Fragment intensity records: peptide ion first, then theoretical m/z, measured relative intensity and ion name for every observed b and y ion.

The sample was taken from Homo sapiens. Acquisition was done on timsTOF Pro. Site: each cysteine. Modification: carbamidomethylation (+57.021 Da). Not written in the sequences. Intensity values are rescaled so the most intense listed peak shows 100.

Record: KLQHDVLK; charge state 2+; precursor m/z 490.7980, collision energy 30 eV
(359.2653 | 65) "y3"
(474.2922 | 55) "y4"
(611.3511 | 68) "y5"
(622.3307 | 100) "b5"
(721.3992 | 65) "b6"
(739.4097 | 62) "y6"
(852.4938 | 72) "y7"

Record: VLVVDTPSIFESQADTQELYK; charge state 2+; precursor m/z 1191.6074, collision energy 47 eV
(310.1761 | 48) "y2"
(411.2966 | 14) "b4"
(423.2602 | 66) "y3"
(526.3235 | 75) "b5"
(552.3028 | 62) "y4"
(627.3712 | 39) "b6"
(724.4240 | 100) "b7"
(781.4091 | 50) "y6"
(811.4560 | 37) "b8"
(896.4360 | 87) "y7"
(924.5400 | 55) "b9"
(1182.5637 | 56) "y10"

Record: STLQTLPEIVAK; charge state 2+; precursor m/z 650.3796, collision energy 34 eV
(430.3024 | 50) "y4"
(531.2773 | 49) "b5"
(559.3450 | 40) "y5"
(644.3614 | 85) "b6"
(656.3978 | 86) "y6"
(769.4818 | 28) "y7"
(870.5295 | 60) "y8"
(998.5881 | 72) "y9"
(1111.6721 | 100) "y10"

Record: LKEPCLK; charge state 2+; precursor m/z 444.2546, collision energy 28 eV
(371.2289 | 23) "b3"
(420.2275 | 27) "y3"
(517.2803 | 17) "y4"
(628.3123 | 100) "b5"
(646.3229 | 54) "y5"
(774.4178 | 20) "y6"

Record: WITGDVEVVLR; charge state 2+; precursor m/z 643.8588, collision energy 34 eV
(486.3398 | 83) "y4"
(615.3824 | 100) "y5"
(714.4509 | 38) "y6"
(886.4993 | 43) "y8"
(987.5469 | 81) "y9"
(1100.6310 | 73) "y10"

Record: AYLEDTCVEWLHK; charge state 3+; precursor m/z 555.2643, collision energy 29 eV
(284.1717 | 60) "y2"
(397.2558 | 55) "y3"
(536.7659 | 82) "y8(2+)"
(583.3351 | 57) "y4"
(592.2613 | 31) "b5"
(594.2793 | 64) "y9(2+)"
(658.8006 | 100) "y10(2+)"
(712.3777 | 86) "y5"
(715.3427 | 62) "y11(2+)"
(811.4461 | 57) "y6"
(853.3397 | 75) "b7"
(952.4081 | 14) "b8"
(971.4767 | 40) "y7"
(1072.5244 | 7) "y8"
(1187.5514 | 44) "y9"

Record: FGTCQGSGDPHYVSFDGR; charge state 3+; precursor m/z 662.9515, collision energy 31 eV
(306.1448 | 39) "b3"
(466.1755 | 36) "b4"
(490.7329 | 45) "y8(2+)"
(494.2358 | 42) "y4"
(539.2593 | 100) "y9(2+)"
(581.2678 | 26) "y5"
(680.3362 | 29) "y6"
(697.3102 | 88) "y13(2+)"
(703.7933 | 44) "b13(2+)"
(761.3395 | 46) "y14(2+)"
(841.3548 | 34) "y15(2+)"
(843.3995 | 45) "y7"
(910.3359 | 64) "b9"
(980.4584 | 38) "y8"
(1077.5112 | 23) "y9"

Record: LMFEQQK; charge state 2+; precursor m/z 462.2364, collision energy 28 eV
(275.1714 | 88) "y2"
(403.2299 | 57) "y3"
(532.2726 | 68) "y4"
(679.3409 | 100) "y5"
(810.3815 | 63) "y6"

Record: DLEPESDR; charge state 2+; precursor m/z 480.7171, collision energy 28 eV
(290.1459 | 60) "y2"
(358.1609 | 51) "b3"
(377.1779 | 100) "y3"
(506.2205 | 46) "y4"
(603.2733 | 96) "y5"
(732.3159 | 58) "y6"

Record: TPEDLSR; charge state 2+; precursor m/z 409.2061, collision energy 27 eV
(262.1510 | 41) "y2"
(328.1503 | 51) "b3"
(375.2350 | 50) "y3"
(490.2620 | 36) "y4"
(556.2613 | 33) "b5"
(619.3046 | 100) "y5"
(716.3574 | 47) "y6"

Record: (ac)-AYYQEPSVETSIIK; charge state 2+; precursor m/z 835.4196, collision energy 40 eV
(277.1183 | 100) "b2"
(440.1816 | 79) "b3"
(561.3607 | 45) "y5"
(568.2402 | 69) "b4"
(690.4033 | 63) "y6"
(697.2828 | 95) "b5"
(789.4716 | 53) "y7"
(876.5037 | 50) "y8"
(973.5565 | 58) "y9"
(1102.5990 | 77) "y10"
(1230.6576 | 91) "y11"